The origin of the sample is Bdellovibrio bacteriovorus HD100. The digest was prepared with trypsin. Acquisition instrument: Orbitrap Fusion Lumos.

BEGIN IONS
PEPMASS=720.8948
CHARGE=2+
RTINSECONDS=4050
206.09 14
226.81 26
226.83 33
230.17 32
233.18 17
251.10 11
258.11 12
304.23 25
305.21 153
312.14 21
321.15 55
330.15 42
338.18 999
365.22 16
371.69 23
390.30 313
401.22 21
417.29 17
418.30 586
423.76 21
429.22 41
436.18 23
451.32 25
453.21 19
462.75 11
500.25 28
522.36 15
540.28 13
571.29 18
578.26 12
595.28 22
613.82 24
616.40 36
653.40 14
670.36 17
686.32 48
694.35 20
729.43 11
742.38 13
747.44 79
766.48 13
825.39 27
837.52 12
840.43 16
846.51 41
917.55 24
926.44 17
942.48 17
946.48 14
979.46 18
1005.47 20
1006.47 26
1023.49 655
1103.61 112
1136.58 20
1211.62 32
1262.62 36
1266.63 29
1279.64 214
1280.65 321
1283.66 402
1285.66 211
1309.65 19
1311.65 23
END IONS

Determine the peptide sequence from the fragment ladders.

The precursor sits at m/z 720.8948 with charge 2+, so the neutral mass is 1439.775 Da.

y ions: C-terminus first, starting mass water plus a proton (19.018):
y2 338.18: +319.16 = a gap, perhaps R + Y
y3 453.21: +115.03 = D
y5 595.28: +142.07 = maybe A + A
y6 694.35: +99.07 = V
y7 825.39: +131.04 = M
y8 926.44: +101.05 = T
y9 1023.49: +97.05 = P
Gap from the last y ion to MH+: 417.29 = L/I with the terminal +304.21

b series, N-terminal end first, starting from the mass of a proton (1.007):
b1 418.30: +417.29 = L/I with the terminal +304.21
b3 616.40: +198.10 = a gap, perhaps P + T
b4 747.44: +131.04 = M
b5 846.51: +99.07 = V
b6 917.55: +71.04 = A
b? 1103.61: +186.06 = a gap, perhaps W, or A + D, or E + G
Interval from the last b ion to the full peptide (MH+ less H2O): 319.16 = a gap, perhaps R + Y

Joining the ladders at b 917.55 and y 453.21: 71.03 = A

These steps get as far as (tmtpro)-LPTMVAAD<gap 319.16>, leaving the gaps open. Any L could be I.

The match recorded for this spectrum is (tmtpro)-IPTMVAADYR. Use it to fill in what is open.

319.16 Da is YR, whose residues add up to 319.164.
Its calculated mass is 1439.777 Da, and the precursor gives 1439.775.

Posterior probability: 0.99
Matched peaks: 338.18: y2, 453.21: y3, 595.28: y5, 694.35: y6, 825.39: y7, 926.44: y8, 1023.49: y9, 418.30: b1, 616.40: b3, 747.44: b4, 846.51: b5, 917.55: b6, 1103.61: b8, 321.15: y2-17, 436.18: y3-17, 578.26: y5-17, 1005.47: y9-18, 1006.47: y9-17, 729.43: b4-18, 390.30: a1, 258.11: int. AAD, 312.14: int. PTM-18, 330.15: int. PTM, 429.22: int. PTMV, 500.25: int. PTMVA, 571.29: int. PTMVAA, 305.21: whole tag